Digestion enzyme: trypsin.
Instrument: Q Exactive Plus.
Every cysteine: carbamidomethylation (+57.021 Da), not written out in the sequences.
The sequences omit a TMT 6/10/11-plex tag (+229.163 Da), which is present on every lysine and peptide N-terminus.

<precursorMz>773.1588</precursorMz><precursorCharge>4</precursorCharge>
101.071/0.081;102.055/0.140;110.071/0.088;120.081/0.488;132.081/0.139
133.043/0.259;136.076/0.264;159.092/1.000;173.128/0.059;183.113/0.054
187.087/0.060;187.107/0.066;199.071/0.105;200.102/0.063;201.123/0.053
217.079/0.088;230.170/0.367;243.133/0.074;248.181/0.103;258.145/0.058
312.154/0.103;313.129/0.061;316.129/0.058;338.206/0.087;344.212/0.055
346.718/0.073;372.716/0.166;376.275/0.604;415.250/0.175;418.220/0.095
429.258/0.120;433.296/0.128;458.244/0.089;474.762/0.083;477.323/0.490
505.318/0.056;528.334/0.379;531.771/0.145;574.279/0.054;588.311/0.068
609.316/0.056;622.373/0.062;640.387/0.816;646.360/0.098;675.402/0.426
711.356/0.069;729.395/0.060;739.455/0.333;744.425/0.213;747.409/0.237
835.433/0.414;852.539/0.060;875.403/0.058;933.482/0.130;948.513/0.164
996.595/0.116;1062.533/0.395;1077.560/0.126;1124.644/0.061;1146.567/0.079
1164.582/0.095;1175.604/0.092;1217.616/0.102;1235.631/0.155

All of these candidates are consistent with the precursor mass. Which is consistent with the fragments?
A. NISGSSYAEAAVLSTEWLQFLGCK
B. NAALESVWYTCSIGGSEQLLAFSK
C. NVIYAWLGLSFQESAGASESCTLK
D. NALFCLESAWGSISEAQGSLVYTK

NALFCLESAWGSISEAQGSLVYTK, listed as D.

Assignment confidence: very high
What each peak is: y1 +K (376.275), y2 +T (477.323), y3 +Y (640.387), y4 +V (739.455), y5 +L (852.539), y7 +GS (996.595), y8 +Q (1124.644), b1 +N (344.212), b2 +A (415.250), b3 +L (528.334), b4 +F (675.402), b5 +C (835.433), b6 +L (948.513), b7 +E (1077.560), b8 +S (1164.582), b9 +A (1235.631), y3-18 (622.373), b9-18 (1217.616), internal-SI-28 (173.128), internal-SI-18 (183.113), internal-ES-18 (199.071), internal-AQ (200.102), internal-SI (201.123), internal-ES (217.079), internal-LE (243.133), internal-GSI (258.145), imm(Q) (101.071), imm(E) (102.055), imm(F) (120.081), imm(C(cam)) (133.043), imm(Y) (136.076), imm(W) (159.092), intact tag (230.170)